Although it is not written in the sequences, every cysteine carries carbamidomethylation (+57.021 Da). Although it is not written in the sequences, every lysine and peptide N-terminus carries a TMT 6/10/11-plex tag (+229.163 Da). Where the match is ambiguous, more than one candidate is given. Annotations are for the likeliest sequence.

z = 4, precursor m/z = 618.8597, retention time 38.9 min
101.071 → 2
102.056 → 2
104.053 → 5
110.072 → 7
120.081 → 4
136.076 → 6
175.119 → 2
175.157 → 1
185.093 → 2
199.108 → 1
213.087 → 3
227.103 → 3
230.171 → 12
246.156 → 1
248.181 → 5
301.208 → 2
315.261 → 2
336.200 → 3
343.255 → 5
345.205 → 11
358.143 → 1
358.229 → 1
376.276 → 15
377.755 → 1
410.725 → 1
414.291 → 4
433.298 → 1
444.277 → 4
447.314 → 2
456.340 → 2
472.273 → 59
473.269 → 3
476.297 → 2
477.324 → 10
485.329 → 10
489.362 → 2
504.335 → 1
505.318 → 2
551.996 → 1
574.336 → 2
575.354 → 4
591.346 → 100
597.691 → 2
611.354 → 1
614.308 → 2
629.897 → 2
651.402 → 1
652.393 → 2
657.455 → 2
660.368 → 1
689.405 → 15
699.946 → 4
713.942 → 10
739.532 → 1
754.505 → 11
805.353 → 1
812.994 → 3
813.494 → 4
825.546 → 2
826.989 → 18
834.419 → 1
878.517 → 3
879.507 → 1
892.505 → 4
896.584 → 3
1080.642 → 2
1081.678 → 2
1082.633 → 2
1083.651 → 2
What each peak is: y1 376.276, y2 477.324, y4 689.405, y4²⁺ 345.205, y5²⁺ 410.725, b1 343.255, b2 456.340, b5 739.532, b9²⁺ 629.897, b11²⁺ 713.942, b11³⁺ 476.297, b13²⁺ 826.989, b14²⁺ 892.505, y3-H2O 574.336, y4-H2O²⁺ 336.200, a1 315.261, int(PEM) 358.143, Imm-E 102.056, Imm-M 104.053, Imm-H 110.072, whole tag 230.171
Likeliest peptide: IILAVHRPEPAPEMPDTK, probability 0.99
Modifications: only the fixed ones; Calculated mass: 2471.3976 Da; Mass error: +4.9 ppm; Bond coverage: 9 of 17; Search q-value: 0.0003; Source protein: A-kinase anchor protein 13 (Akap13, F1M3G7); Protein positions: 1294-1311; Organism: Rattus norvegicus; Observed mass: 2471.410 Da

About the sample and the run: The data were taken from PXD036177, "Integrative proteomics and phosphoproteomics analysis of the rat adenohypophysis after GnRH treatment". Organism: Rattus norvegicus. The sample: material: adenohypophysis; multiplexed conditions: negative control and GnRH (gonadorelin) treated. Enzymatic digestion was performed using trypsin. Recorded with HCD fragmentation (instrument: Q Exactive HF).